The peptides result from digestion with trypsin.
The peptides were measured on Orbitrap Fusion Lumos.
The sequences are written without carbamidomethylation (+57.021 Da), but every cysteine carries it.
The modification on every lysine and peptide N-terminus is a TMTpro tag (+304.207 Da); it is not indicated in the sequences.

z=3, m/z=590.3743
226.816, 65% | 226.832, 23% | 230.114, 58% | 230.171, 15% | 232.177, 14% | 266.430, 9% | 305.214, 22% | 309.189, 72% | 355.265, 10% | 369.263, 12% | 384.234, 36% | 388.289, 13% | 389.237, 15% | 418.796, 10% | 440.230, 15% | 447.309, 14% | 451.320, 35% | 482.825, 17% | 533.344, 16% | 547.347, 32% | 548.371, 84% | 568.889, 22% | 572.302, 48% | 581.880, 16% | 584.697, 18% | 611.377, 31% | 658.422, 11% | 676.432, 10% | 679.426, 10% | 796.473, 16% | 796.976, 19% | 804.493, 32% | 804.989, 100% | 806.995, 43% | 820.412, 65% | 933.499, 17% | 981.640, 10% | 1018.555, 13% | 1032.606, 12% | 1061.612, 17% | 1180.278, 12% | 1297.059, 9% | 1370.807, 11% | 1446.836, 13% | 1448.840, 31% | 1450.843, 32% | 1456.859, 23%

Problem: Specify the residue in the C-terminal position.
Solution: Lysine (K)

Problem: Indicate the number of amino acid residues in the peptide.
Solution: Peptide length = 7 residues.

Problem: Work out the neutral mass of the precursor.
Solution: 1768.101 Da; that is (m/z − 1.00728) times 3.

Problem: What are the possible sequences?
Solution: KVQEQPK
Match confidence: 99%

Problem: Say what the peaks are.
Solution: 451.32 is y1 | 548.37 is y2 | 676.43 is y3 | 1032.61 is y6 | 369.26 is b1++ | 418.80 is b2++ | 482.83 is b3++ | 547.35 is b4++ | 611.38 is b5++ | 658.42 is y3-H2O | 584.70 is precursor-NH3+++ | 305.21 is tag ion

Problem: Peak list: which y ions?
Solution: y1, y2, y3 and y6.

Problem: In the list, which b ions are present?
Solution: b1, b2, b3, b4 and b5.